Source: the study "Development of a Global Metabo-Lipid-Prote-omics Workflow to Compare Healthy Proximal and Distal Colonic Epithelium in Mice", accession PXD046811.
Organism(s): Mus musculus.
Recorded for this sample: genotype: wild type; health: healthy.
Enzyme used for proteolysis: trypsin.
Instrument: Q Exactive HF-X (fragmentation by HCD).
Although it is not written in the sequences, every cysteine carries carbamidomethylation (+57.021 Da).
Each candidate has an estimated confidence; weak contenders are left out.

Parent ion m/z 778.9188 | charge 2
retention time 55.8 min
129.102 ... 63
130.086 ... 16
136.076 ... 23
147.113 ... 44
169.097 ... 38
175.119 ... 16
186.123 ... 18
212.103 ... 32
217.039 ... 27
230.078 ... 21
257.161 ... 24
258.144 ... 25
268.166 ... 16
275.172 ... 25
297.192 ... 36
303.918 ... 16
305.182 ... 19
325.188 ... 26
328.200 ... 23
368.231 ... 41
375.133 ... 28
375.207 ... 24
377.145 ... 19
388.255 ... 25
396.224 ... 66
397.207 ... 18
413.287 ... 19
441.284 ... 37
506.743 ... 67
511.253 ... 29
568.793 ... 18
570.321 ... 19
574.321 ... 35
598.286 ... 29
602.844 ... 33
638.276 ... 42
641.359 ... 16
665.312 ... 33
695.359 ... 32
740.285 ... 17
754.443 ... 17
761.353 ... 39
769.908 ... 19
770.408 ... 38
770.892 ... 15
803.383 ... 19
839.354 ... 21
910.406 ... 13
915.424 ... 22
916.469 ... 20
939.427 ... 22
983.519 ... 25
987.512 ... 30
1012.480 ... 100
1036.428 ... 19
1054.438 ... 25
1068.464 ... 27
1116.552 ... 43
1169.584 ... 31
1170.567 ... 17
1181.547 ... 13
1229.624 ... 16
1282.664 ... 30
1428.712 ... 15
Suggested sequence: KGAAIEALNDGELQK
Certainty: 99%
Precursor mass error: +1.6 ppm
Share of listed intensity explained: 41%
Backbone bonds with an ion: 12 of 14
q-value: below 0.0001
Protein match: Hsc70-interacting protein (St13, Q99L47)
Measured neutral mass: 1555.823 Da
Order not shown by the fragments: N9-D10, G11-E12
Peak labels:
129.102 ... 63 = y1-18
130.086 ... 16 = y1-17
136.076 ... 23 = ?
147.113 ... 44 = y1
169.097 ... 38 = b2-17
175.119 ... 16 = ?
186.123 ... 18 = b2
212.103 ... 32 = ?
217.039 ... 27 = ?
230.078 ... 21 = ?
257.161 ... 24 = b3
258.144 ... 25 = y2-17
268.166 ... 16 = ?
275.172 ... 25 = y2
297.192 ... 36 = ?
303.918 ... 16 = ?
305.182 ... 19 = ?
325.188 ... 26 = ?
328.200 ... 23 = b4
368.231 ... 41 = ?
375.133 ... 28 = ?
375.207 ... 24 = ?
377.145 ... 19 = ?
388.255 ... 25 = y3
396.224 ... 66 = ?
397.207 ... 18 = ?
413.287 ... 19 = a5
441.284 ... 37 = b5
506.743 ... 67 = ?
511.253 ... 29 = ?
568.793 ... 18 = ?
570.321 ... 19 = b6
574.321 ... 35 = y5
598.286 ... 29 = ?
602.844 ... 33 = ?
638.276 ... 42 = ?
641.359 ... 16 = b7
665.312 ... 33 = ?
695.359 ... 32 = ?
740.285 ... 17 = ?
754.443 ... 17 = b8
761.353 ... 39 = ?
769.908 ... 19 = parent-18^2
770.408 ... 38 = parent-17^2
770.892 ... 15 = ?
803.383 ... 19 = y7
839.354 ... 21 = ?
910.406 ... 13 = ?
915.424 ... 22 = ?
916.469 ... 20 = y8
939.427 ... 22 = ?
983.519 ... 25 = b10
987.512 ... 30 = y9
1012.480 ... 100 = ?
1036.428 ... 19 = ?
1054.438 ... 25 = ?
1068.464 ... 27 = ?
1116.552 ... 43 = y10
1169.584 ... 31 = b12
1170.567 ... 17 = ?
1181.547 ... 13 = ?
1229.624 ... 16 = y11
1282.664 ... 30 = b13
1428.712 ... 15 = y14
Another precursor seems to contribute: SHVEDGDVAGSPAVPPAEQDPMK (3+, m/z 778.36): 375.207 = y3, 740.285 = b7, 839.354 = b8, 915.424 = y8, 1012.480 = y9, 1054.438 = b11